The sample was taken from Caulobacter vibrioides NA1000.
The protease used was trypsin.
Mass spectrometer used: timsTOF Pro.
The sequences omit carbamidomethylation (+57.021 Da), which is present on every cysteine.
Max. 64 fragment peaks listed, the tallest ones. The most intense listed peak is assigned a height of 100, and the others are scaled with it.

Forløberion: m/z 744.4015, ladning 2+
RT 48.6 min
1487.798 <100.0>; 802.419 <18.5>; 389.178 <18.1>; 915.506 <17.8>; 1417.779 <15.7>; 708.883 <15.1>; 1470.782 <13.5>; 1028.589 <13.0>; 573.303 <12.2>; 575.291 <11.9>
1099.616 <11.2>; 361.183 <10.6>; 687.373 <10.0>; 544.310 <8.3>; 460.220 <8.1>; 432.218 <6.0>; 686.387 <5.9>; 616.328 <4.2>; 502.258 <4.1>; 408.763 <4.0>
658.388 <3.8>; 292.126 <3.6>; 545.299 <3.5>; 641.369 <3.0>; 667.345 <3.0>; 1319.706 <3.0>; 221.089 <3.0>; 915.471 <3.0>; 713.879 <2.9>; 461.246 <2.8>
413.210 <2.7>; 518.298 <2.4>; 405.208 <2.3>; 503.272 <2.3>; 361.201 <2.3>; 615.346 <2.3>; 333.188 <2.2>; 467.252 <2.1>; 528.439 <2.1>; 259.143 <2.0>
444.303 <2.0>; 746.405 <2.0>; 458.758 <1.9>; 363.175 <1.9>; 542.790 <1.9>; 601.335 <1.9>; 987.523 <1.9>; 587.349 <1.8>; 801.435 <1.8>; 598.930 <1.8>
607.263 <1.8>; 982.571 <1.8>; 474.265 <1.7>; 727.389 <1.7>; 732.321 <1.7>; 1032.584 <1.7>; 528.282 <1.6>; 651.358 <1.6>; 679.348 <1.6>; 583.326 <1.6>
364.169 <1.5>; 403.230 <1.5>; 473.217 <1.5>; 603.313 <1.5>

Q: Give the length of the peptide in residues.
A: The peptide has 14 residues.

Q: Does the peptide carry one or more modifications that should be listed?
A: Modifications to report: none.

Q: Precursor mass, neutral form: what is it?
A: M = (m/z − 1.00728) × 2 = 1486.788 Da.

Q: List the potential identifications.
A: APGYAILNLNAGWK - 99%

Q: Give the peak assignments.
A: 1487.798 [precursor], 802.419 [y7], 389.178 [b4], 915.506 [y8], 708.883 [y13(2+)], 1028.589 [y9], 573.303 [b6], 575.291 [y5], 1099.616 [y10], 361.183 [a4], 460.220 [b5], 686.387 [b7], 658.388 [a7], 1319.706 [y12], 461.246 [y4], 413.210 [int. NLNA], 615.346 [int. PGYAIL], 333.188 [y2]

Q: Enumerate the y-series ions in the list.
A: y2, y4, y5, y7, y8, y9, y10, y12 and y13.

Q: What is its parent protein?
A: TonB dependent receptor (CCNA_03615, A0A0H3CDK2), residues 621 to 634.

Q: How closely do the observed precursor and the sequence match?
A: Using the theoretical m/z of 744.4039, one obtains an error of -3.2 ppm.

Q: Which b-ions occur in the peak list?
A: b4, b5, b6 and b7.